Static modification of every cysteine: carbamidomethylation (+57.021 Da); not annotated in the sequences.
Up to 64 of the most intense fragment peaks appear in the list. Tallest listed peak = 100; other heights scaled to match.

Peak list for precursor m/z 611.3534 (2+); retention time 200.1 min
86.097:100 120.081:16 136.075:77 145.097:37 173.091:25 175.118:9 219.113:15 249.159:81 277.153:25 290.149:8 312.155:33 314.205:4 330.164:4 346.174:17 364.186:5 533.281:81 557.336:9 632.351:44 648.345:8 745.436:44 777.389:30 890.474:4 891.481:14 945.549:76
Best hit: YLSLLVPFNR
Confidence: near certain, 99%
Molecular formula: C59H92N14O14 | Monoisotopic mass: 1220.6917 Da | Mass error: +0.4 ppm | Share of listed intensity explained: 75% | Protein's organism: Pseudomonas putida
Explained peaks: imm L/I at 86.097 | imm F at 120.081 | imm Y at 136.075 | y1 at 175.118 | a2 at 249.159 | b2 at 277.153 | LSL internal at 314.205 | b3-H2O at 346.174 | b3 at 364.186 | y4 at 533.281 | y5 at 632.351 | y6 at 745.436 | y8 at 945.549

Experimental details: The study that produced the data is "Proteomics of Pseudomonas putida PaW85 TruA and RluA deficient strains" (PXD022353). Taxonomy: Pseudomonas putida KT2440. The peptides come from proteins digested with trypsin. Which instrument? LTQ Orbitrap XL.